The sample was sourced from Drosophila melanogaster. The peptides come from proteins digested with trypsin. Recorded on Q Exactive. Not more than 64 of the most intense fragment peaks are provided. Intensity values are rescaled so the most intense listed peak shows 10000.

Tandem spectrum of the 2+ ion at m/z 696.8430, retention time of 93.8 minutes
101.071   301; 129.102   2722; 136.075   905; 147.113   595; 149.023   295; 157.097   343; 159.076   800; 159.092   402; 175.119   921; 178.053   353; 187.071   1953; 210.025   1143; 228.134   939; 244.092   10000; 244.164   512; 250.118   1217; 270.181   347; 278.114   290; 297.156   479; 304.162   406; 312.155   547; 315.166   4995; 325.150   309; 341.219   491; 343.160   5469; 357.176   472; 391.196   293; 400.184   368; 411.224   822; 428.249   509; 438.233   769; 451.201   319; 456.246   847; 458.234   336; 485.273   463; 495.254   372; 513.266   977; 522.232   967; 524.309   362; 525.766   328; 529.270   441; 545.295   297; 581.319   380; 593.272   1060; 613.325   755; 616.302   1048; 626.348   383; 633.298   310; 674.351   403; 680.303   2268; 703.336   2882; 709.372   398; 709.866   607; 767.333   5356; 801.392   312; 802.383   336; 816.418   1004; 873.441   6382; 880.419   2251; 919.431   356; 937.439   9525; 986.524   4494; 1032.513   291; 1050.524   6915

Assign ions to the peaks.
y1 +R 175.119; y2 +E 304.162; y3 +M(ox) 451.201; y4 +A 522.232; y5 +A 593.272; y6 +S 680.303; y7 +S 767.333; y8 +L 880.419; y9 +G 937.439; y10 +L 1050.524; y10++ 525.766; b2 +DA 187.071; b3 +G 244.092; b4 +V 343.160; b5 +L 456.246; b6 +G 513.266; b7 +L 626.348; y4-CH4SO 458.234; y5-CH4SO 529.270; y6-CH4SO 616.302; y7-CH4SO 703.336; y8-CH4SO 816.418; y9-CH4SO 873.441; y9-H2O 919.431; y10-CH4SO 986.524; y10-H2O 1032.513; b4-H2O 325.150; b5-H2O 438.233; b6-H2O 495.254; a2 159.076; a4 315.166; a5 428.249; a6 485.273; internal GV-CO 129.102; internal GV 157.097; internal AGV 228.134; internal GVL 270.181; internal AGVL 341.219

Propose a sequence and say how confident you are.
DAGVLGLSSAAM(ox)ER
Posterior probability: 99%

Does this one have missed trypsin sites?
It has none.

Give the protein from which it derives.
Troponin T, skeletal muscle (up, P19351), residues 152 to 165.